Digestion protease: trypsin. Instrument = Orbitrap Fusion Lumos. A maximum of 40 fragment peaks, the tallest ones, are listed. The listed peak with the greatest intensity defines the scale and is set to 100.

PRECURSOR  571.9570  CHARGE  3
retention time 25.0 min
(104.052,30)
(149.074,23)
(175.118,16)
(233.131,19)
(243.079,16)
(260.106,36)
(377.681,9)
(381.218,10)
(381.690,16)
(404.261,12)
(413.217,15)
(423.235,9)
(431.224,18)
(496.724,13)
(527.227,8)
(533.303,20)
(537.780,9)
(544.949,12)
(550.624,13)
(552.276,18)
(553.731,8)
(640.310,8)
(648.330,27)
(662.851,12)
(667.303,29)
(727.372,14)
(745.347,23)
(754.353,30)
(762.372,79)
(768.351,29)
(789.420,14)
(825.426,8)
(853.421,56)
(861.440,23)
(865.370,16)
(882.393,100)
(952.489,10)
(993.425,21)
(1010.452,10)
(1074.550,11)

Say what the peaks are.
175.118 = y(1) +R, 404.261 = y(3) +TK, 533.303 = y(4) +E, 648.330 = y(5) +D, 762.372 = y(6) +N, 381.690 = y(6)^2, 861.440 = y(7) +V, 431.224 = y(7)^2, 1074.550 = y(10) +GGV, 537.780 = y(10)^2, 662.851 = y(12)^2 +HL, 727.372 = y(13)^2 +E, 527.227 = b(4), 640.310 = b(5) +L, 754.353 = b(7) +GG, 377.681 = b(7)^2, 853.421 = b(8) +V, 952.489 = b(9) +V, 745.347 = y(6)-17, 789.420 = b(8)-64, 233.131 = a(2), 825.426 = a(8), 550.624 = p-64^3, 104.052 = imm M

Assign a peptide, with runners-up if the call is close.
M[+15.9949]IEHLGGVVNDETKR - confident
Likely interfering peptide: MQNTDEFTR [z=2] - 260.106 = b(2), 423.235 = y(3), 552.276 = y(4), 667.303 = y(5), 768.351 = y(6), 882.393 = y(7), 1010.452 = y(8)